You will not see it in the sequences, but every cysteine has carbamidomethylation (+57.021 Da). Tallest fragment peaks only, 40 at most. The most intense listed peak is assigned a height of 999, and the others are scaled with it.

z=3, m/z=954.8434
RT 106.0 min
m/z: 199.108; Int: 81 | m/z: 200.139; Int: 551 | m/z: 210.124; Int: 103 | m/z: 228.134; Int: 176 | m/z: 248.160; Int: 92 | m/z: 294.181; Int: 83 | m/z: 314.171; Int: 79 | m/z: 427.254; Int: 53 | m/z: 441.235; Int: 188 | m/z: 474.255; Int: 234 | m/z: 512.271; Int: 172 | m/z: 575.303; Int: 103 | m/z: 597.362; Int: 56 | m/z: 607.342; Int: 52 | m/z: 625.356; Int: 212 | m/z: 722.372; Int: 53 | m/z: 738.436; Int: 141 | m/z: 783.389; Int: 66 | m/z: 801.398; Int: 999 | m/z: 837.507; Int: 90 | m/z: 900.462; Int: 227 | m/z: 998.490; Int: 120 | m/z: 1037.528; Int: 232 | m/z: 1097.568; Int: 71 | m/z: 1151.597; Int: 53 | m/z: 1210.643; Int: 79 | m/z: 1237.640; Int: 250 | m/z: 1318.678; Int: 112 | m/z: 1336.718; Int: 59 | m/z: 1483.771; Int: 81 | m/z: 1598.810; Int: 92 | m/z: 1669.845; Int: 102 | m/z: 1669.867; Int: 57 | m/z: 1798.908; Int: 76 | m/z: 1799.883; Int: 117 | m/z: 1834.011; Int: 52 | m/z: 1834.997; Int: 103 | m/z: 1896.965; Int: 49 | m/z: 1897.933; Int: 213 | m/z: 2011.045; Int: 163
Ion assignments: y2 +TK = 248.160, y4 +PE = 474.255, y5 +T = 575.303, y7 +PE = 801.398, y8 +V = 900.462, y9 +H = 1037.528, y11 +SL = 1237.640, y12 +V = 1336.718, y13 +F = 1483.771, y14 +D = 1598.810, y15 +A = 1669.845, y16 +E = 1798.908, y17 +V = 1897.933, y18 +L = 2011.045, b2 +QV = 228.134, y7-18 = 783.389, y22-17(2+) = 1210.643, b2-18 = 210.124, b7-17 = 722.372, a2 = 200.139, int PT = 199.108, int LEA = 314.171, int LEAL = 427.254, int PTLE = 441.235, int PTLEA = 512.271, int PTLEAL = 625.356
Sequences that fit:
1) QVPTLEALLVEADFVSLHVPETPETK: 99%
Theoretical neutral mass: 2861.5062 Da | Explained intensity: 80% | Bond coverage: 15 of 25 | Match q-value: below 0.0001 | Precursor neutral mass: 2861.508 Da

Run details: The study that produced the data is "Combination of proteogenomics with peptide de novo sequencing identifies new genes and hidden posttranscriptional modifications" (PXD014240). The material is from Sordaria macrospora. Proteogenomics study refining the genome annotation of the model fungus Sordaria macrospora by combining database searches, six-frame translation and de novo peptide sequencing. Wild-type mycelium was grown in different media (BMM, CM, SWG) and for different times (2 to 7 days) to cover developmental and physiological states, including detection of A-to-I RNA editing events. Sample details: strain: R19027 (wild type); genotype: wild type; genome: PRJNA391581; material: mycelium; time: 7 days; medium: BMM liquid medium; method: trypsin digestion, pH 8. Protease used: trypsin.